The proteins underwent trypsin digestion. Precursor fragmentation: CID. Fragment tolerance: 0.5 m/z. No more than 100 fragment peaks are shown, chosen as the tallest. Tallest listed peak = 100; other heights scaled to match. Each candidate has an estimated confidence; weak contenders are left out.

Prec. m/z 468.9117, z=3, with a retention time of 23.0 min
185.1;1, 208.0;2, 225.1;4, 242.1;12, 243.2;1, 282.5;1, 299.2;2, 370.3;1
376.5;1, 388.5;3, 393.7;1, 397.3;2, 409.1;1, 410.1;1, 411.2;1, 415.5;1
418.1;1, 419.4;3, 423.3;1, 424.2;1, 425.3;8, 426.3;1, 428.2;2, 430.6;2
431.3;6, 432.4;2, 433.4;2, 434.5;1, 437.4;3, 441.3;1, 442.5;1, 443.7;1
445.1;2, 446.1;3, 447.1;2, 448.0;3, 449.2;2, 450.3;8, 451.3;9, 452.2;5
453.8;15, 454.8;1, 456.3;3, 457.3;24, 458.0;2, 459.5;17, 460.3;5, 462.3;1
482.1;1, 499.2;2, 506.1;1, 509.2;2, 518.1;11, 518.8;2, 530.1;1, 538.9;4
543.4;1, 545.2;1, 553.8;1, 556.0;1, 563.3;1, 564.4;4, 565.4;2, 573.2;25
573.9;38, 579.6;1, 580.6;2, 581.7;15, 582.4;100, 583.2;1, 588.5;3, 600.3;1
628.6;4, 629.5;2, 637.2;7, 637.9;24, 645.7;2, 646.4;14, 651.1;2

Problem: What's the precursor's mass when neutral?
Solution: 1403.713 Da, from (m/z − 1.00728) × 3.

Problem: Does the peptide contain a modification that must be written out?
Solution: Yes, it carries a heavy SILAC label on K8 and a heavy SILAC label on R11.

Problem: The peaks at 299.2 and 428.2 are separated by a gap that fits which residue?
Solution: Here the gap is 129.0, a match for glutamate (E) with its residue mass of 129.0.

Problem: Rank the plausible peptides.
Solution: LQQELNDK(+8)ENR(+10)
Chance of being right: 0.99

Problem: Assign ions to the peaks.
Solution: y9++ at 582.4; y7++ at 453.8; y10++ at 646.4; b2 at 242.1; y8++ at 518.1; b2-NH3 at 225.1; y4 at 564.4; y3 at 428.2; y2 at 299.2; y6++ at 397.3; y4 M+1 at 565.4

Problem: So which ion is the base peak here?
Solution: What appears at m/z 582.4 is y9++, namely the last 9 residues (QELNDKENR), charge 2+.

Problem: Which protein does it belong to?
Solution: Aminoacyltransferase FemB (femB, P0A0A8), residues 253 to 263 (shared; other genes: 2).